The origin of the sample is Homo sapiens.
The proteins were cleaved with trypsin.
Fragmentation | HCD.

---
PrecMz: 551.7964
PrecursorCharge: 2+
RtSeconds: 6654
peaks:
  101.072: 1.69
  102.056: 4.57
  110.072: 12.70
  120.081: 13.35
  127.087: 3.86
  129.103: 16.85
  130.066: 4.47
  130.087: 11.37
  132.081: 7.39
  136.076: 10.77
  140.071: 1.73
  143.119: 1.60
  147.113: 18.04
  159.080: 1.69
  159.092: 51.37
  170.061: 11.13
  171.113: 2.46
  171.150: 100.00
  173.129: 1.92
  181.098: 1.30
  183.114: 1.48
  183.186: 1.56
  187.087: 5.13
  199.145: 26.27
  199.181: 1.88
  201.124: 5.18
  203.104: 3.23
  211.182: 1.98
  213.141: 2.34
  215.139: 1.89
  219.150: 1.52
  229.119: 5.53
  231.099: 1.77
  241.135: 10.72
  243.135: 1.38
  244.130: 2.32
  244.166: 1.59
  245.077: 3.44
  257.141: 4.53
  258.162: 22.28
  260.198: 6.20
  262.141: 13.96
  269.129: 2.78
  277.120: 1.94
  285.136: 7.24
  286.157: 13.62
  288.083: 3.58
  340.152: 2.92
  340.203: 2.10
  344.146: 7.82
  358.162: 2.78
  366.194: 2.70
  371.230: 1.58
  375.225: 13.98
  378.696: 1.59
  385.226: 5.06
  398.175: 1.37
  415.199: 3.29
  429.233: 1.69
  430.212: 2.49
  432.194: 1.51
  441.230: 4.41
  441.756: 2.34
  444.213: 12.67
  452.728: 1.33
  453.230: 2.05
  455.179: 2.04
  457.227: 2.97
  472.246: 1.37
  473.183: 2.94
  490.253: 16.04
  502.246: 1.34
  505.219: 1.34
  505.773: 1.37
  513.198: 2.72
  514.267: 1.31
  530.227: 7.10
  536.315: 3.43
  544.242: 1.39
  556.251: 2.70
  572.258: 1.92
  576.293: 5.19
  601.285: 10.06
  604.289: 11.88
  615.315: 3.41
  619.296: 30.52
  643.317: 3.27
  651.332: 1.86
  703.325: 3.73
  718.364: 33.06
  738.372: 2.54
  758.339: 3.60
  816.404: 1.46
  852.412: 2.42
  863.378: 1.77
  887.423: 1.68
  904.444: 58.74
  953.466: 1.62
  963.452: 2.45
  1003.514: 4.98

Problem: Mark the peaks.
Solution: 147.113: y1 +K, 262.141: y2 +D, 375.225: y3 +L, 490.253: y4 +D, 619.296: y5 +E, 718.364: y6 +V, 904.444: y7 +W, 452.728: y7 2+, 1003.514: y8 +V, 199.145: b2 +VV, 385.226: b3 +W, 129.103: y1-H2O, 130.087: y1-NH3, 244.130: y2-H2O, 472.246: y4-H2O, 601.285: y5-H2O, 887.423: y7-NH3, 444.213: y7-NH3 2+, 171.150: a2, 201.124: internal VE-CO, 229.119: internal VE, 245.077: internal ED, 258.162: internal VW-CO, 286.157: internal VW, 340.152: internal EDL-H2O, 344.146: internal VED, 358.162: internal EDL, 415.199: internal WVE, 514.267: internal VWVE, 530.227: internal WVED, 102.056: Imm-E, 159.092: Imm-W

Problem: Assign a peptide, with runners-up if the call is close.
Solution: VVWVEDLDK (almost certain, 99%)

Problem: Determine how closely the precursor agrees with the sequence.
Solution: Calc. m/z 551.7926, error +6.9 ppm.

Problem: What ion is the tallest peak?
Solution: It is a2 at m/z 171.150: the first 2 residues (VV), charge 1+, minus CO.